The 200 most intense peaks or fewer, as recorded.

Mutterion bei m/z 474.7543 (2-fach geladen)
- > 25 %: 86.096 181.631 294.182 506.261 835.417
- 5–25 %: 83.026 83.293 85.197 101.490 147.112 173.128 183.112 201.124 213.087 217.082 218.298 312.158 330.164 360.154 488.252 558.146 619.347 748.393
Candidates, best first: {"LSEIPDFK": "very high, 99%"}
Mods: none
Formula: C44H69N9O14
Monoisotopic mass: 947.4964 Da
Mass error: -2.5 ppm
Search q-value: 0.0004
Order not shown by the fragments: P5-D6
Peaks accounted for: 86.096 L/I immonium; 147.112 y1; 173.128 a2; 183.112 b2-H2O; 201.124 b2; 213.087 PD internal; 217.082 SE internal; 294.182 y2; 312.158 b3-H2O; 330.164 b3; 360.154 PDF internal; 488.252 y4-H2O; 506.261 y4; 619.347 y5; 748.393 y6; 835.417 y7

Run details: The sample was obtained from Arabidopsis thaliana. Sample conditions: genotype: DCS2 overexpression (YFP tag); treatment: immunoprecipitation bait DCS2 (YFP tag). Proteolytic enzyme: trypsin. Measured on Orbitrap Fusion (HCD).